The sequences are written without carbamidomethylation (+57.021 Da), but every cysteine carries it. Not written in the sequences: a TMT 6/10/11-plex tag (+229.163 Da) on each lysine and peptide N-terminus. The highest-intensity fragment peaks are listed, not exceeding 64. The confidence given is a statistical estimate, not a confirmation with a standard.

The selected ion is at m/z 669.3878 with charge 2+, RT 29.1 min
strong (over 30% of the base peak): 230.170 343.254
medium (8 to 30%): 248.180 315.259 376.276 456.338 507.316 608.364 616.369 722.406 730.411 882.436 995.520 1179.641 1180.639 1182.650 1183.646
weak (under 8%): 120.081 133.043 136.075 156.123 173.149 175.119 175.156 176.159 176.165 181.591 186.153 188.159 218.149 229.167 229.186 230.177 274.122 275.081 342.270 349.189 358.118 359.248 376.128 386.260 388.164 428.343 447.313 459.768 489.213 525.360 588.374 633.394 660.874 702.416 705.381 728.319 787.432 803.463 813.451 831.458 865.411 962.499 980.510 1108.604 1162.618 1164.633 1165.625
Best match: LICNTMK, secure, 99%
Modifications: only the fixed ones | Formula: C52[13C]8H106N12[15N]2O15S2 | Calculated mass: 1336.7613 Da | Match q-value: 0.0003 | Protein match: Ral GTPase-activating protein subunit alpha-1 (Ralgapa1, O55007) | Position in protein: 1150-1156 | Protein's organism: Rattus norvegicus | Order taken from the database: none
Fragment annotation: 376.276 y1 +K | 507.316 y2 +M | 608.364 y3 +T | 722.406 y4 +N | 882.436 y5 +C | 995.520 y6 +I | 343.254 b1 +L | 456.338 b2 +I | 616.369 b3 +C | 730.411 b4 +N | 831.458 b5 +T | 962.499 b6 +M | 359.248 y1-NH3 | 705.381 y4-NH3 | 865.411 y5-NH3 | 813.451 b5-H2O | 315.259 a1 | 428.343 a2 | 588.374 a3 | 702.416 a4 | 803.463 a5 | 660.874 p-NH3(2+) | 274.122 internal IC | 275.081 internal CN | 358.118 internal CNT-H2O | 376.128 internal CNT | 388.164 internal ICN | 489.213 internal ICNT | 133.043 Imm-C(cam) | 230.170 cleaved tag

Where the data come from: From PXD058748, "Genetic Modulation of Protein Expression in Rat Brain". The material is from Rattus norvegicus. The sample: material: whole brain. Proteins were digested with trypsin. MS instrument: Orbitrap Fusion | fragmentation: HCD.